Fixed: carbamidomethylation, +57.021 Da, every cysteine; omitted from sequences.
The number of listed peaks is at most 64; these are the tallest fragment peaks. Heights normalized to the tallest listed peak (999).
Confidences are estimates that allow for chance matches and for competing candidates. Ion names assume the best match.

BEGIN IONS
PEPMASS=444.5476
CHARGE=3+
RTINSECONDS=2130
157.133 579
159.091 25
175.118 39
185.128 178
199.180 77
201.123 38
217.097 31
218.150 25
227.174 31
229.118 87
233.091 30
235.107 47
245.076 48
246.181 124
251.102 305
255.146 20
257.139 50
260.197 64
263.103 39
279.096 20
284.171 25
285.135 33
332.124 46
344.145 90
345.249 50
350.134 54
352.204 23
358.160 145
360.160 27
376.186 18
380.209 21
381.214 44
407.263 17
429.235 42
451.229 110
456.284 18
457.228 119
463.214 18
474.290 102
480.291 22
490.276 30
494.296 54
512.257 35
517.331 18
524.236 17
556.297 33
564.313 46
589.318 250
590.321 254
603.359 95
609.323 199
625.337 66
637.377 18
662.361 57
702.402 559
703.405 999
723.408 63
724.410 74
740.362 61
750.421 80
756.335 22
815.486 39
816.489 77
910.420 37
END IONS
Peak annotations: y1 +R = 175.118, y3 +FE = 451.229, y4 +L = 564.313, y6 +CW = 910.420, y7^2 +H = 524.236, immonium W = 159.091
First choice: GINHCWLFER
P(correct): 90%
Chemical formula: C60H86N18O15S; Error: -2.3 ppm; Matched intensity: 5%; Organism: Saccharomyces cerevisiae; Neutral mass: 1330.621 Da; Order not fixed by the main ion series: G1-N3, C5-W6, F8-E9

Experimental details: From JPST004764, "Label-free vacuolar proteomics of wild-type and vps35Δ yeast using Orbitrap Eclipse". Biological source: Saccharomyces cerevisiae. Recorded for this sample: strain: BY4741; material: isolated vacuoles; genotype: vps35 deletion; time: stationary phase. Enzyme used for proteolysis: trypsin. Fragment spectra were generated by HCD and measured on Orbitrap Eclipse.